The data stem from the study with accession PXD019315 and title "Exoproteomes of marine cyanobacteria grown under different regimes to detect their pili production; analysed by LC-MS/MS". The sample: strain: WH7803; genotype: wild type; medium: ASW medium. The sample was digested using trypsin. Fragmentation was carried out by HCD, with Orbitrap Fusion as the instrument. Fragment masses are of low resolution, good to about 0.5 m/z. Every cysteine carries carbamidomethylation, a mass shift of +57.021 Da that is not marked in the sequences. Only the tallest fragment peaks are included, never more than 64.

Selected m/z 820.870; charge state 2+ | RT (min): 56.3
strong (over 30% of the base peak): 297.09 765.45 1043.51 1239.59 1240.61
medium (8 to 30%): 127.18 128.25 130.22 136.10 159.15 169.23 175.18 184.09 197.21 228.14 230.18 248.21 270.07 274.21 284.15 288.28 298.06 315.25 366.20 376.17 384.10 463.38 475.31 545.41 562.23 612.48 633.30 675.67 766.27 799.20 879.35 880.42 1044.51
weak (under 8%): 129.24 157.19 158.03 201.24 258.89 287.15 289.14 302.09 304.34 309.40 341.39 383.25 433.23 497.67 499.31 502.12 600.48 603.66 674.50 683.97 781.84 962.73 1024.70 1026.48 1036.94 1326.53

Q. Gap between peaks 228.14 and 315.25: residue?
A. The gap comes to 87.11. The residue that fits is serine (S), residue mass 87.03.

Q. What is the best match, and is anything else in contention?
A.
- [Acetyl]-ANSSPVYDWFQER | 0.99

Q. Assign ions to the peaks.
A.
m/z 1239.59: y9
m/z 1240.61: y9+i
m/z 765.45: y5
m/z 1043.51: y7
m/z 297.09: b3-H2O
m/z 228.14: b2
m/z 880.42: y6
m/z 766.27: y5+i
m/z 175.18: y1
m/z 136.10: immonium Y
m/z 384.10: b4-H2O
m/z 315.25: b3
m/z 159.15: immonium W
m/z 562.23: y4-NH3
m/z 1326.53: y10
m/z 157.19: y1-H2O
m/z 304.34: y2
m/z 499.31: b5
m/z 1026.48: y7-NH3